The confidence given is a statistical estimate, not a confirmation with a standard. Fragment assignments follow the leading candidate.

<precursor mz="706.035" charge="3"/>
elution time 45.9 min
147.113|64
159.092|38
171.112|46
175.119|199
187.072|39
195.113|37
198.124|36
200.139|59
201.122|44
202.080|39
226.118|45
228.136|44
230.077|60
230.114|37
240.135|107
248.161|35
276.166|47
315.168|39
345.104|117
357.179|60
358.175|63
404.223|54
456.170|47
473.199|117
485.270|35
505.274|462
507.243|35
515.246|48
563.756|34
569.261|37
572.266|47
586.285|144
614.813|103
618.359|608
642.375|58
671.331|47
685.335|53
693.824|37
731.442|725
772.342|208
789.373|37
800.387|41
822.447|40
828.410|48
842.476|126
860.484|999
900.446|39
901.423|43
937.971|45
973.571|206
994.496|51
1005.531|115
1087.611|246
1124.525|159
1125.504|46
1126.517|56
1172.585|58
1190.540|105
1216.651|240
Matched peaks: 175.119 = y1 +R; 276.166 = y2 +T; 404.223 = y3 +Q; 505.274 = y4 +T; 618.359 = y5 +I; 731.442 = y6 +I; 860.484 = y7 +E; 973.571 = y8 +I; 1087.611 = y9 +N; 1216.651 = y10 +E; 822.447 = y14^2+; 994.496 = y17^2+ +NDD; 358.175 = b3 +KND; 473.199 = b4 +D; 586.285 = b5 +I; 772.342 = b7 +GE; 900.446 = b8 +K; 515.246 = b9^2+ +E; 572.266 = b10^2+ +N; 842.476 = y7-H2O; 226.118 = b2-NH3; 456.170 = b4-NH3; 569.261 = b5-NH3; 1125.504 = b10-H2O; 1126.517 = b10-NH3; 563.756 = b10-NH3^2+; 171.112 = internal IG; 187.072 = internal GE; 200.139 = internal NI-CO; 202.080 = internal ND-CO; 228.136 = internal NI; 230.077 = internal ND; 230.114 = internal TQ; 315.168 = internal GEK; 345.104 = internal NDD; 357.179 = internal ENI; 485.270 = internal KENI
Peptide candidates:
* KNDDIGEKENIEIITQTR (99%)
Mods: none | Formula: C88H150N26O34 | Source protein: Sushi domain-containing protein (DPMN_150157, A0A9D4FFV8) | Position in protein: 321-338 | Organism: Dreissena polymorpha | Observed mass: 2115.083 Da

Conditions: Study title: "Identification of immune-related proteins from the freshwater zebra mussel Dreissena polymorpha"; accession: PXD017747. Organism: Dreissena polymorpha. Enzymatic digestion was performed using trypsin. Note that the instrument was Q Exactive HF.